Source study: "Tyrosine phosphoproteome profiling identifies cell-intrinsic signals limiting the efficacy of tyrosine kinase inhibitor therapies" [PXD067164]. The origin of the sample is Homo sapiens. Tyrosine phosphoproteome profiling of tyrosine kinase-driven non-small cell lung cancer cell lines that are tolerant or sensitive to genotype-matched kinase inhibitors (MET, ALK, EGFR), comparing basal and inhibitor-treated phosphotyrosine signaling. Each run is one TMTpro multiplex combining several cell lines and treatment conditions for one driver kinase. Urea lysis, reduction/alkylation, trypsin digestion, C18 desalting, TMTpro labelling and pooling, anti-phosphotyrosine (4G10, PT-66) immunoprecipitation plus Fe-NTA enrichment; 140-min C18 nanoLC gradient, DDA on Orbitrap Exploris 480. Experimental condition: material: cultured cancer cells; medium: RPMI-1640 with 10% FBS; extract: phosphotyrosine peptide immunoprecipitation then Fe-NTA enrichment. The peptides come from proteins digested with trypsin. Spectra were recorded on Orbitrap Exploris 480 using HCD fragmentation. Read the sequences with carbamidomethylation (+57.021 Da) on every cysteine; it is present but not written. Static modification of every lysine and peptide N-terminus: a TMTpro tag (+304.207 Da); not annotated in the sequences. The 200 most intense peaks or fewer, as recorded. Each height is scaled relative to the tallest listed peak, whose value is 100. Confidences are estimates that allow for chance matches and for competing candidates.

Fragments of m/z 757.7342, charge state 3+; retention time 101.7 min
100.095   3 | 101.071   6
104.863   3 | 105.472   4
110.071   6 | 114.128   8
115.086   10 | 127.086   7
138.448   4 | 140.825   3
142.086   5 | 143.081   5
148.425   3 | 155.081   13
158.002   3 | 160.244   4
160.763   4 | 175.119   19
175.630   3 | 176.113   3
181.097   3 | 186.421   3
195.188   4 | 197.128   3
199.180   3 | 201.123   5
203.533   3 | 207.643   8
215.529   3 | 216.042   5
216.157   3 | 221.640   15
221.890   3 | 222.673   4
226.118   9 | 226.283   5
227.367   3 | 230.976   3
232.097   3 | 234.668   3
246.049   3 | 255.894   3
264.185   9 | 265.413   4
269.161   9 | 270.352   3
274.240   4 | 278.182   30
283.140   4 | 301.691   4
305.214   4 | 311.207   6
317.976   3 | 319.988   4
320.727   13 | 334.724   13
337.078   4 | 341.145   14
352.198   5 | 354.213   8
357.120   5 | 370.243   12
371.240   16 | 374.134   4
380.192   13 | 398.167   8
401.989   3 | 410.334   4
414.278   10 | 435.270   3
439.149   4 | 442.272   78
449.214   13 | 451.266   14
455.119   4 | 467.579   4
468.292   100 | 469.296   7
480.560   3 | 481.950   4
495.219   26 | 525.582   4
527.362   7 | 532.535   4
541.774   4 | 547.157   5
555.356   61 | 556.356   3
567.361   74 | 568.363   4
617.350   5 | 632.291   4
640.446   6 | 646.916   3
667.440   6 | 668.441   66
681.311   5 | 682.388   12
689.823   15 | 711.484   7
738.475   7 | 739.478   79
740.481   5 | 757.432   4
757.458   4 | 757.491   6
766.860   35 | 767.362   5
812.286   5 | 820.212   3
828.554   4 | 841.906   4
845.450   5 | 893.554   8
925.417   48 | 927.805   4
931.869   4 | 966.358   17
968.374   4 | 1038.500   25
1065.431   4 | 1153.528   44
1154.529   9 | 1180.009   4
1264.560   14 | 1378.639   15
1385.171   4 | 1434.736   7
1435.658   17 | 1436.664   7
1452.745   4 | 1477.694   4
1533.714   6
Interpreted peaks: 175.119 is y1 +R | 371.240 is y3 +PV | 468.292 is y4 +P | 567.361 is y5 +V | 682.388 is y6 +D | 925.417 is y7 +Y[Phospho] | 1038.500 is y8 +I | 1153.528 is y9 +D | 1378.639 is y11 +PQ | 689.823 is y11++ | 1435.658 is y12 +G | 766.860 is y13++ +P | 442.272 is b1 +H | 221.640 is b1++ | 555.356 is b2 +L | 278.182 is b2++ | 668.441 is b3 +L | 334.724 is b3++ | 739.478 is b4 +A | 370.243 is b4++ | 893.554 is b6 +PG | 617.350 is b9++ +PQD | 354.213 is y3-NH3 | 451.266 is y4-NH3 | 1264.560 is y10-NH3 | 632.291 is y10-H2O++ | 681.311 is y11-NH3++ | 414.278 is a1 | 527.362 is a2 | 640.446 is a3 | 711.484 is a4 | 127.086 is internal-PG-CO | 155.081 is internal-PG | 197.128 is internal-VP | 226.118 is internal-PQ | 283.140 is internal-GPQ | 341.145 is internal-PQD | 357.120 is internal-IY[Phospho] | 380.192 is internal-PGPQ | 398.167 is internal-GPQD | 495.219 is internal-PGPQD | 812.286 is internal-PQDIY[Phospho]D | 101.071 is immonium Q | 110.071 is immonium H | 216.042 is immonium Y(ph) | 305.214 is cleaved tag | 469.296 is y4 isotope | 556.356 is b2 isotope | 568.363 is y5 isotope | 740.481 is b4 isotope | 767.362 is y13++ isotope | 1154.529 is y9 isotope | 1436.664 is y12 isotope
Sequence: HLLAPGPQDIY[Phospho]DVPPVR, 99%
Elemental formula: C95[13C]7H161N24[15N]2O30P
Monoisotopic mass: 2270.1785 Da
Error: +1.0 ppm
Intensity explained: 74%
Bonds covered: 14 of 16
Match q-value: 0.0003
From protein: Breast cancer anti-estrogen resistance protein 1 (BCAR1, P56945)